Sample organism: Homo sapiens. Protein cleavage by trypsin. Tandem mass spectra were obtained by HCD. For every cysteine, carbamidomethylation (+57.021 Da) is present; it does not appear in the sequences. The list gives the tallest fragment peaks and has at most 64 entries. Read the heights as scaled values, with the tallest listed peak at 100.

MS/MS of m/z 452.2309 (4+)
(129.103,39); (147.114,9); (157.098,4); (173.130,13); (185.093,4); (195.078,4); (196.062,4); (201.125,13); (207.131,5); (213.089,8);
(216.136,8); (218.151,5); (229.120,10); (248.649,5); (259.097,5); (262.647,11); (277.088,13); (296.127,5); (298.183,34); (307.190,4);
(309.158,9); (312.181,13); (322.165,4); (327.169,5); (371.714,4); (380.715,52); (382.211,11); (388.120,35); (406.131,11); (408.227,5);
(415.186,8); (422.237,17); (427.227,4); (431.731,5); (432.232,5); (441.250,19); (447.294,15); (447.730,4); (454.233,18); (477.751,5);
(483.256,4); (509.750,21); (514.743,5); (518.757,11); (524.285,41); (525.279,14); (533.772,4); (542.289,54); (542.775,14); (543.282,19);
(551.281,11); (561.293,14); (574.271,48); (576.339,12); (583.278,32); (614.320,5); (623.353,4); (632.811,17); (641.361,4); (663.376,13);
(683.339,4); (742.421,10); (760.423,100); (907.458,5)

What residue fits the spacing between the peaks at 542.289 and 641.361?
A difference of 99.072 is observed; it matches valine (V), residue mass 99.068.

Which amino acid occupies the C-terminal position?
K = lysine.

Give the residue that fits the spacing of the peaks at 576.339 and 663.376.
Gap: 87.037 | Match: serine (S) | Residue mass: 87.032

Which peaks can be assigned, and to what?
147.114 is y1; 218.151 is y2; 447.294 is y4; 576.339 is y5; 663.376 is y6; 760.423 is y7; 380.715 is y7(2+); 907.458 is y8; 454.233 is y8(2+); 518.757 is y9(2+); 583.278 is y10(2+); 632.811 is y11(2+); 683.339 is y12(2+); 216.136 is b2; 441.250 is b5; 542.289 is b6; 641.361 is b7; 129.103 is y1-18; 201.125 is y2-17; 742.421 is y7-18; 371.714 is y7-18(2+); 422.237 is y8-64(2+); 509.750 is y9-18(2+); 551.281 is y10-64(2+); 574.271 is y10-18(2+); 524.285 is b6-18; 525.279 is b6-17; 262.647 is b6-18(2+); 623.353 is b7-18; 312.181 is b7-18(2+); 514.743 is b10-18(2+); 447.730 is precursor-18(4+); 157.098 is int PS-28; 185.093 is int PS; 229.120 is int VE; 277.088 is int EM(ox); 327.169 is int GPAT; 388.120 is int EEM(ox)-18; 406.131 is int EEM(ox); 415.186 is int PSET; 543.282 is int PSETK; 614.320 is int PSETKA

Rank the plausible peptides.
SKGPATVEEM(ox)PSETKAK
Match probability: 99%

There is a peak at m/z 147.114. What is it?
Identity of m/z 147.114: y1 - the last residue (K), charge 1+.

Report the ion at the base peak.
The ion observed at m/z 760.423 is y7. It represents the last 7 residues (PSETKAK), charge 1+.